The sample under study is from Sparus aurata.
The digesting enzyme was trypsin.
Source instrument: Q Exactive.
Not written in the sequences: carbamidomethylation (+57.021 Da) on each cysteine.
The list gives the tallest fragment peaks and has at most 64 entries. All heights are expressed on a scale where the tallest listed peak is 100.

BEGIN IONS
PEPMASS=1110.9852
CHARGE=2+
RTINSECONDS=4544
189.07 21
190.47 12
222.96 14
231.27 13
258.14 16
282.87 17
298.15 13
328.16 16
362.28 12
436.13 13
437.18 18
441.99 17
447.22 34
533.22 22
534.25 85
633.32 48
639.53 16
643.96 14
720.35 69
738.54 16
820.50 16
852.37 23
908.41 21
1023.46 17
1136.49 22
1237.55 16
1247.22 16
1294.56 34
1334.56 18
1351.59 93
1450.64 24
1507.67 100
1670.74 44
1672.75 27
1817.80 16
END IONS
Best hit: GMAGSFYGVGGTNNGMSVSGNEK
Conf.: 99%
Elemental formula: C91H141N27O34S2 | Monoisotopic mass: 2219.9576 Da | Bond coverage: 14 of 22 | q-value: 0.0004 | Protein match: Keratin 97 (LOC115578798, A0A671TRP5) | Location: 47-69 | Species: Sparus aurata | Measured neutral mass: 2219.956 Da | Termini: one end was not made by the enzyme | Residues the ladder does not order: G1-M2, A3-S5, G15-M16, G20-K23
Assignments: [(189.07, "b2+"), (258.14, "y2-H2O+"), (447.22, "y4+"), (533.22, "b6-H2O+"), (534.25, "y5+"), (633.32, "y6+"), (720.35, "y7+"), (852.37, "b9-H2O+"), (908.41, "y9+"), (1136.49, "y11+"), (1237.55, "y12+"), (1294.56, "y13+"), (1334.56, "y14-NH3+"), (1351.59, "y14+"), (1450.64, "y15+"), (1507.67, "y16+"), (1670.74, "y17+"), (1817.80, "y18+")]